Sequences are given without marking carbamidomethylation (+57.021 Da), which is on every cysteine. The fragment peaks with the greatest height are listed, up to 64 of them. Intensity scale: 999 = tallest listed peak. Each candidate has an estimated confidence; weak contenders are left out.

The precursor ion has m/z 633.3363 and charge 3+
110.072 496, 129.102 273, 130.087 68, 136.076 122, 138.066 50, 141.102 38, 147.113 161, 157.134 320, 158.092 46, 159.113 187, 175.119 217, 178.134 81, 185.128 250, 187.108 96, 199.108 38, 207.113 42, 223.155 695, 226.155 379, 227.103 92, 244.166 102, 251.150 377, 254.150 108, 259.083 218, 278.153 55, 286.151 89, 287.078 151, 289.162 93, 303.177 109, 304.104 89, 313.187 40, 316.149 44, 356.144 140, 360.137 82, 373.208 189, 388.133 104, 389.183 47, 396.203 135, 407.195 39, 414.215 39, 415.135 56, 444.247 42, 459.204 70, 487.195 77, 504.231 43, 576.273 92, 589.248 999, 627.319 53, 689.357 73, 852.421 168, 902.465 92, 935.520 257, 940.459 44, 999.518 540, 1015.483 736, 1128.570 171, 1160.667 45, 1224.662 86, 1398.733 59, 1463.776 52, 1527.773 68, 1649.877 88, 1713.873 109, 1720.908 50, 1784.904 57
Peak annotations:
ion	m/z
y1 +K	147.113
y3 +PE	373.208
y3^2+	187.108
y4 +A	444.247
y8	902.465
y9 +P	999.518
y11 +PK	1224.662
y13 +SS	1398.733
y14 +E	1527.773
y16 +SV	1713.873
y17 +A	1784.904
b2 +LA	185.128
y1-H2O	129.102
y1-NH3	130.087
y9-CH4SO	935.520
y11-CH4SO	1160.667
y14-CH4SO	1463.776
y16-CH4SO	1649.877
y17-CH4SO	1720.908
b3-H2O	254.150
a2	157.134
a3	244.166
int. SPK	313.187
int. SVE	316.149
int. PPLTM[Oxidation]A	627.319
Matches:
1) LASVESSPKPPLTM[Oxidation]APEK (prob. 99%)
Modifications: oxidation on M14
Mass error: +0.2 ppm
Cleavages seen: 10 of 17
From protein: Dipeptidyl peptidase 3 (SFRICE_014995, A0A2H1V1R4)
Taxon: Spodoptera frugiperda

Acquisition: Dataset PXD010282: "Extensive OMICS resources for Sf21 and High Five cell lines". Organisms in this study: Spodoptera frugiperda and Trichoplusia ni. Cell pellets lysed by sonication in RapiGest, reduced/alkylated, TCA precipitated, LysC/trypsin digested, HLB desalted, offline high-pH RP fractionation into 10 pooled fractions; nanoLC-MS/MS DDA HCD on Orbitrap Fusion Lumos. Experimental condition: strain: Sf21; material: cells; extract: tryptic peptides, high pH reversed-phase prefractionated; method: MaxQuant Andromeda peak list, HCD FTMS. Protease used: trypsin. Processing: isotope clusters collapsed and converted to charge 1; other peaks left as measured.